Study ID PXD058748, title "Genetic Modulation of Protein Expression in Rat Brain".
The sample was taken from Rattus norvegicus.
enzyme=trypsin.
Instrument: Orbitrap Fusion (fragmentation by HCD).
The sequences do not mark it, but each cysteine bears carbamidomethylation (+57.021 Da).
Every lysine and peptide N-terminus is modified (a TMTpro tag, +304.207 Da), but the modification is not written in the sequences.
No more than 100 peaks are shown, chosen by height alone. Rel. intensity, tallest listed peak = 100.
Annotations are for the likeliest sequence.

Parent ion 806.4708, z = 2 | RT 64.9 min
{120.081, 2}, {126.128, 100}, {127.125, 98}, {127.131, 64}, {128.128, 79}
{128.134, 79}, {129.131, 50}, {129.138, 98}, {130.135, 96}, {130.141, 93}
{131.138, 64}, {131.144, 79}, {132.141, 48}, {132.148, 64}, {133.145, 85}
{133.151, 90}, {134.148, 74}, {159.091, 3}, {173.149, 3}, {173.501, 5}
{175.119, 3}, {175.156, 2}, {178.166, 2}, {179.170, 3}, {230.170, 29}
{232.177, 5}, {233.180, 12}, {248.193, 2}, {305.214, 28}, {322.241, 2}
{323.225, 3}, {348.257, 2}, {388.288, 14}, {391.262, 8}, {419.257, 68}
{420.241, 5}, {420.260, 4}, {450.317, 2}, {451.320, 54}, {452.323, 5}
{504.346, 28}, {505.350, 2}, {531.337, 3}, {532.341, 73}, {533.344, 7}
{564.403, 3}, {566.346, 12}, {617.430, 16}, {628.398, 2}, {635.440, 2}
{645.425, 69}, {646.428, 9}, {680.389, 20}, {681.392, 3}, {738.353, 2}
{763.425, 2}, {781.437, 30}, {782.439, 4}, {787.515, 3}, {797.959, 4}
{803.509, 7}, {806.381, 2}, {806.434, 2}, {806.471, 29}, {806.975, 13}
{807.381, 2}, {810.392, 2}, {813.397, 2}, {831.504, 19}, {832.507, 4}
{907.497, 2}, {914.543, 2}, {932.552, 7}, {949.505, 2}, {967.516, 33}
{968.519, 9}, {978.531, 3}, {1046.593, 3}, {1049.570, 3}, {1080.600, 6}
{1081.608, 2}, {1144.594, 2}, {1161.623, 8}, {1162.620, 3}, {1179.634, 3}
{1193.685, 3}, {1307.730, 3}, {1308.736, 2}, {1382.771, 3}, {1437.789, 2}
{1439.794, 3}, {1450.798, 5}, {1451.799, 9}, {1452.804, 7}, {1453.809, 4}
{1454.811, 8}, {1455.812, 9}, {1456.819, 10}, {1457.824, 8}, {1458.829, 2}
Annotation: 451.320 -> y1+ +K, 566.346 -> y2+ +D, 680.389 -> y3+ +N, 781.437 -> y4+ +T, 967.516 -> y5+ +W, 1080.600 -> y6+ +I, 1193.685 -> y7+ +L, 419.257 -> b1+ +N, 532.341 -> b2+ +L, 645.425 -> b3+ +I, 831.504 -> b4+ +W, 932.552 -> b5+ +T, 1046.593 -> b6+ +N, 1161.623 -> b7+ +D, 763.425 -> y4-H2O+, 949.505 -> y5-H2O+, 628.398 -> b3-NH3+, 914.543 -> b5-H2O+, 1144.594 -> b7-NH3+, 391.262 -> a1+, 504.346 -> a2+, 617.430 -> a3+, 803.509 -> a4+, 797.959 -> precursor-NH3++, 806.471 -> precursor++, 159.091 -> imm(W), 305.214 -> tag ion, 126.128 -> reporter, 127.125 -> reporter, 127.131 -> reporter, 128.128 -> reporter, 128.134 -> reporter, 129.131 -> reporter, 129.138 -> reporter, 130.135 -> reporter, 130.141 -> reporter, 131.138 -> reporter, 131.144 -> reporter, 132.141 -> reporter, 132.148 -> reporter, 133.145 -> reporter, 133.151 -> reporter, 134.148 -> reporter, 420.260 -> b1+ isotope, 452.323 -> y1+ isotope, 505.350 -> a2+ isotope, 533.344 -> b2+ isotope, 646.428 -> b3+ isotope, 681.392 -> y3+ isotope, 782.439 -> y4+ isotope, 806.975 -> precursor++ isotope, 832.507 -> b4+ isotope, 968.519 -> y5+ isotope, 1081.608 -> y6+ isotope, 1162.620 -> b7+ isotope
ID: NLIWTNDK 99%
Chemical formula: C61[13C]14H120N14[15N]4O20; Mass error: -0.4 ppm; Explained intensity: 90%; Backbone bonds with an ion: 7 of 7; Protein: Synaptotagmin-12 (Syt12, P97610); Taxon: Rattus norvegicus; Precursor neutral mass: 1610.927 Da; Order not fixed by the main ion series: none